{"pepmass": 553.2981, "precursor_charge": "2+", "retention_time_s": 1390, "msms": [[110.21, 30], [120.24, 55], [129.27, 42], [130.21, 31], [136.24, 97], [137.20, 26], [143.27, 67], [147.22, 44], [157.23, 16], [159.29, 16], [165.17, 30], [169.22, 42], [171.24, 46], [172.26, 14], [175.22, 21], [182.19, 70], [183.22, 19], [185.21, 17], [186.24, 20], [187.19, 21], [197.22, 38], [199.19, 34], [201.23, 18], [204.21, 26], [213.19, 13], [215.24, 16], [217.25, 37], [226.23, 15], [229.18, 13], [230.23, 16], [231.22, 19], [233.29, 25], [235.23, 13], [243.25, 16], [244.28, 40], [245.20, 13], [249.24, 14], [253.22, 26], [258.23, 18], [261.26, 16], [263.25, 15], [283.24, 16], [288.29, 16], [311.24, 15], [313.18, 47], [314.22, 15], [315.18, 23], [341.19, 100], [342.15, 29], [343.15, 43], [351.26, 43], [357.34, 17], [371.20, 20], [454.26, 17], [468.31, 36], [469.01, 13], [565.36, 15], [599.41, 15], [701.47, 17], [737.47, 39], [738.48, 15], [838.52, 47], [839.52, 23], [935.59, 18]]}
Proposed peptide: AVPTGDTIFGK
Probability correct: 99%
Modifications: none
Precursor error: +0.1 ppm
Matched intensity: 32%
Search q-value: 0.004
Source protein: Histidine triad nucleotide-binding protein 1 (LOC102656183, A0A7M7LM05)
Residues: 42-52
Organism: Apis mellifera
Precursor neutral mass: 1104.582 Da
Specificity: one end was not made by the enzyme
Residues the ladder does not order: A1-V2, G5-D6, T7-I8
Explained peaks: imm F at 120.24, y1-H2O at 129.27, a2 at 143.27, y1 at 147.22, b2 at 171.24, y2-H2O at 186.24, y2-NH3 at 187.19, y2 at 204.21, y5^2 at 283.24, y3 at 351.26, y9^2 at 468.31, y5 at 565.36, y7 at 737.47, y7+i at 738.48, y8 at 838.52, y8+i at 839.52, y9 at 935.59

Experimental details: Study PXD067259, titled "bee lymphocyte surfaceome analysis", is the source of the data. Source organism: Apis mellifera. Hemolymph hemocytes pelleted, washed with EDTA-DPBS or EDTA-ABC, cell-surface shaving with trypsin 1 h at 37°C, supernatant further digested 16 h, Omix tip cleanup; nano LC (uPAC column) on Orbitrap Exploris 240, 60 min DDA shotgun. Sample details: material: hemocytes; extract: cell-surface tryptic shaving peptides. Enzyme used for proteolysis: trypsin. Note that the data were acquired on Orbitrap Exploris 240 with HCD fragmentation. Fragment m/z values are accurate only to about 0.5.